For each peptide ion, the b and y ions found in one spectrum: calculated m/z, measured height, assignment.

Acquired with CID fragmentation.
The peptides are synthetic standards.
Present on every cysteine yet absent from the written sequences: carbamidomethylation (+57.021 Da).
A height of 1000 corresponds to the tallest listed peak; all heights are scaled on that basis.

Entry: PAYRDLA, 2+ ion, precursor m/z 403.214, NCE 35
169.097 / 260 = b_2
203.139 / 70 = y_2
244.634 / 20 = b_4^2
302.148 / 590 = b_5^2
332.160 / 30 = b_3
354.687 / 10 = y_6^2
358.690 / 780 = b_6^2
474.267 / 80 = y_4
488.262 / 30 = b_4
603.289 / 170 = b_5
637.330 / 1000 = y_5
708.367 / 540 = y_6
716.373 / 150 = b_6

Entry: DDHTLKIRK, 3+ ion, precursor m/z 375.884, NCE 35
147.113 / 105 = y_1
184.564 / 228 = b_3^2
208.653 / 123 = y_3^2
231.061 / 193 = b_2
235.088 / 70 = b_4^2
272.700 / 140 = y_4^2
291.630 / 35 = b_5^2
303.214 / 158 = y_2
329.242 / 193 = y_5^2
355.677 / 842 = b_6^2
368.120 / 53 = b_3
379.766 / 53 = y_6^2
416.298 / 1000 = y_3
448.295 / 1000 = y_7^2
469.168 / 158 = b_4
490.270 / 631 = b_8^2
505.809 / 210 = y_8^2
544.393 / 140 = y_4
582.252 / 105 = b_5
657.477 / 35 = y_5
758.525 / 18 = y_6

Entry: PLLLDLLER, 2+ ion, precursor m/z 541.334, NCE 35
175.119 / 60 = y_1
211.144 / 390 = b_2
265.668 / 10 = y_4^2
304.162 / 130 = y_2
323.182 / 20 = y_5^2
324.228 / 380 = b_3
379.724 / 20 = y_6^2
417.246 / 190 = y_3
436.266 / 110 = y_7^2
437.312 / 230 = b_4
492.808 / 30 = y_8^2
530.330 / 300 = y_4
552.339 / 150 = b_5
645.357 / 890 = y_5
665.423 / 90 = b_6
758.441 / 820 = y_6
778.507 / 60 = b_7
871.525 / 1000 = y_7
907.550 / 70 = b_8
984.609 / 40 = y_8

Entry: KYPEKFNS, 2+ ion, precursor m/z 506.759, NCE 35
248.132 / 20 = y_4^2
292.166 / 230 = b_2
361.179 / 40 = y_6^2
367.161 / 10 = y_3
389.218 / 10 = b_3
442.711 / 90 = y_7^2
454.237 / 50 = b_7^2
495.256 / 60 = y_4
518.261 / 20 = b_4
624.299 / 40 = y_5
646.356 / 20 = b_5
721.352 / 1000 = y_6
793.424 / 20 = b_6
884.415 / 320 = y_7

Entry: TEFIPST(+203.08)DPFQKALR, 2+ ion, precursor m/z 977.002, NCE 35
359.240 / 30 = y_3
378.166 / 380 = b_3
430.261 / 20 = y_7^2
487.335 / 40 = y_4
491.250 / 180 = b_4
588.303 / 20 = b_5
615.394 / 20 = y_5
731.880 / 620 = y_11^2
788.422 / 120 = y_12^2
859.515 / 1000 = y_7
861.957 / 190 = y_13^2
1094.489 / 20 = b_8
1278.669 / 20 = y_9
1365.701 / 40 = y_10
1462.754 / 820 = y_11
1575.838 / 60 = y_12
1778.885 / 10 = b_14

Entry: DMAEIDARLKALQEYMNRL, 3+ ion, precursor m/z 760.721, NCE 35
247.075 / 80 = b_2
288.203 / 20 = y_2
318.112 / 60 = b_3
348.679 / 10 = y_5^2
402.246 / 70 = y_3
413.200 / 20 = y_6^2
447.154 / 120 = b_4
477.229 / 20 = y_7^2
508.247 / 20 = b_9^2
533.286 / 140 = y_4
560.238 / 70 = b_5
569.290 / 30 = y_9^2
572.295 / 30 = b_10^2
607.814 / 120 = b_11^2
633.337 / 80 = y_10^2
664.356 / 140 = b_12^2
675.265 / 100 = b_6
689.879 / 80 = y_11^2
696.350 / 470 = y_5
728.385 / 110 = b_13^2
792.906 / 50 = b_14^2
803.448 / 930 = y_13^2
825.392 / 420 = y_6
860.962 / 730 = y_14^2
874.438 / 40 = b_15^2
902.404 / 90 = b_8
917.504 / 790 = y_15^2
939.958 / 30 = b_16^2
953.451 / 390 = y_7
982.025 / 700 = y_16^2
996.979 / 50 = b_17^2
1015.488 / 120 = b_9
1017.544 / 1000 = y_17^2
1066.535 / 230 = y_8
1075.030 / 80 = b_18^2
1083.064 / 30 = y_18^2
1137.572 / 250 = y_9
1143.583 / 60 = b_10
1214.620 / 20 = b_11
1265.667 / 10 = y_10
1327.704 / 20 = b_12

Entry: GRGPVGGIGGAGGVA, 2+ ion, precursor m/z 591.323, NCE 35
189.123 / 10 = y_2
214.130 / 30 = b_2
246.145 / 10 = y_3
303.166 / 20 = y_4
374.203 / 20 = y_5
404.725 / 10 = b_10^2
431.225 / 30 = y_6
440.243 / 40 = b_11^2
467.272 / 190 = b_5
468.754 / 50 = b_12^2
488.246 / 160 = y_7
497.265 / 200 = b_13^2
524.294 / 110 = b_6
546.799 / 1000 = b_14^2
562.812 / 30 = y_14^2
581.315 / 120 = b_7
601.330 / 10 = y_8
658.352 / 20 = y_9
694.399 / 200 = b_8
715.373 / 130 = y_10
751.421 / 60 = b_9
808.442 / 50 = b_10
879.480 / 110 = b_11
936.501 / 40 = b_12
968.516 / 30 = y_13
993.522 / 70 = b_13

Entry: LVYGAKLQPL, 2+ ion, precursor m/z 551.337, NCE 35
213.160 / 190 = b_2
229.155 / 480 = y_2
357.213 / 10 = y_3
376.223 / 60 = b_3
433.245 / 30 = b_4
437.263 / 40 = b_8^2
445.261 / 440 = y_8^2
470.297 / 40 = y_4
485.790 / 190 = b_9^2
494.795 / 70 = y_9^2
504.282 / 70 = b_5
598.392 / 60 = y_5
632.377 / 20 = b_6
669.429 / 60 = y_6
726.451 / 180 = y_7
745.461 / 40 = b_7
873.519 / 1000 = b_8
889.514 / 880 = y_8

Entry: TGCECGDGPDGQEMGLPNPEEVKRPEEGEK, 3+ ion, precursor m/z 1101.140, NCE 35
333.177 / 20 = y_3
448.150 / 20 = b_4
462.219 / 40 = y_4
536.293 / 50 = y_9^2
591.262 / 20 = y_5
600.815 / 40 = y_10^2
608.180 / 30 = b_5
688.315 / 120 = y_6
713.862 / 280 = y_12^2
770.884 / 60 = y_13^2
780.229 / 290 = b_7
819.410 / 870 = y_14^2
837.250 / 20 = b_8
844.416 / 110 = y_7
875.952 / 100 = y_15^2
904.463 / 220 = y_16^2
969.983 / 230 = y_17^2
972.511 / 40 = y_8
1034.504 / 120 = y_18^2
1049.330 / 270 = b_10
1071.579 / 60 = y_9
1127.044 / 810 = y_20^2
1184.558 / 90 = y_21^2
1200.622 / 30 = y_10
1229.501 / 20 = b_23^2
1233.084 / 120 = y_22^2
1234.410 / 80 = b_12
1261.595 / 1000 = y_23^2
1307.552 / 50 = b_24^2
1319.109 / 60 = y_24^2
1329.664 / 20 = y_11
1347.619 / 190 = y_25^2
1363.453 / 50 = b_13
1420.600 / 50 = b_26^2
1426.717 / 30 = y_12
1427.635 / 170 = y_26^2
1485.121 / 30 = b_27^2
1492.156 / 40 = y_27^2
1494.493 / 40 = b_14
1637.813 / 50 = y_14
1664.599 / 90 = b_16
1875.694 / 20 = b_18

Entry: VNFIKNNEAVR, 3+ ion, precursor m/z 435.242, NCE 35
214.119 / 120 = b_2
274.187 / 30 = y_2
345.224 / 120 = y_3
361.187 / 50 = b_3
415.728 / 80 = y_7^2
472.270 / 180 = y_8^2
474.267 / 30 = y_4
480.251 / 30 = b_8^2
545.804 / 1000 = y_9^2
602.366 / 140 = b_5

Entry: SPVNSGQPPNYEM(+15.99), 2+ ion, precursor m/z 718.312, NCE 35
284.160 / 20 = b_3
398.203 / 20 = b_4
458.159 / 30 = y_3
485.235 / 10 = b_5
669.255 / 50 = y_5
670.315 / 690 = b_7
766.308 / 1000 = y_6
767.368 / 480 = b_8
894.366 / 40 = y_7
951.388 / 20 = y_8
978.464 / 50 = b_10
1038.420 / 20 = y_9
1141.527 / 30 = b_11
1152.463 / 40 = y_10
1270.570 / 20 = b_12

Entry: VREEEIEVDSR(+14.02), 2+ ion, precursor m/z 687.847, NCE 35
256.177 / 10 = b_2
276.167 / 550 = y_2
385.219 / 10 = b_3
391.194 / 10 = y_3
490.262 / 40 = y_4
514.262 / 50 = b_4
593.783 / 40 = b_10^2
619.305 / 30 = y_5
638.312 / 10 = y_10^2
643.305 / 100 = b_5
732.389 / 60 = y_6
756.389 / 20 = b_6
861.431 / 50 = y_7
885.431 / 100 = b_7
984.500 / 30 = b_8
990.474 / 20 = y_8
1099.527 / 1000 = b_9
1119.516 / 70 = y_9
1186.559 / 20 = b_10

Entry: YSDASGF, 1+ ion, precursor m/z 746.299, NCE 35
223.108 / 53 = y_2
251.103 / 84 = b_2
310.140 / 84 = y_3
366.130 / 505 = b_3
381.177 / 126 = y_4
437.167 / 811 = b_4
496.204 / 432 = y_5
524.199 / 1000 = b_5
581.220 / 958 = b_6
583.236 / 74 = y_6

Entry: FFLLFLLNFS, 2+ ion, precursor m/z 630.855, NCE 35
295.144 / 480 = b_2
408.228 / 180 = b_3
521.312 / 20 = b_4
593.329 / 100 = y_5
668.381 / 30 = b_5
853.482 / 720 = y_7
966.566 / 1000 = y_8
1113.634 / 30 = y_9